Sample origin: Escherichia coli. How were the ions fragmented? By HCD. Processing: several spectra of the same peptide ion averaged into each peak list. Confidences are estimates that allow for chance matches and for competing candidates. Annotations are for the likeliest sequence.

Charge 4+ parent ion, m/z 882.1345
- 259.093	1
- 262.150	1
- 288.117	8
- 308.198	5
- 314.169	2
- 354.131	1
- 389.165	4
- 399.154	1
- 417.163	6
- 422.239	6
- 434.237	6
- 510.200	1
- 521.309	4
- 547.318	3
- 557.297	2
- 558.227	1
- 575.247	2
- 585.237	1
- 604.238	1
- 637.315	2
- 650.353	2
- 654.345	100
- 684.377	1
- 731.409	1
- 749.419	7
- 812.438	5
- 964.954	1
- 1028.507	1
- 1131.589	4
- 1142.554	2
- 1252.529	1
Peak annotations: b3 = 288.117 | b4 = 417.163 | y4 = 434.237 | y7 = 812.438 | a4 = 389.165 | y5 = 547.318 | y10 = 1142.554 | b4-H2O = 399.154 | b5-H2O = 585.237 | y9 = 1028.507 | y6 = 684.377 | y2 = 262.150
Ranking:
1) TEGEWSFNAEETEVADSEEN(+0.98)KNTDQHLATSR, probability 0.55
2) TEGEWSFN(+0.98)AEETEVADSEENKNTDQHLATSR, probability 0.30
3) TEGEWSFNAEETEVADSEENKN(+0.98)TDQHLATSR, probability 0.05
Protein match: Type I restriction enzyme EcoKI methylase subunit (hsdM, P08957)
Position in protein: 416-446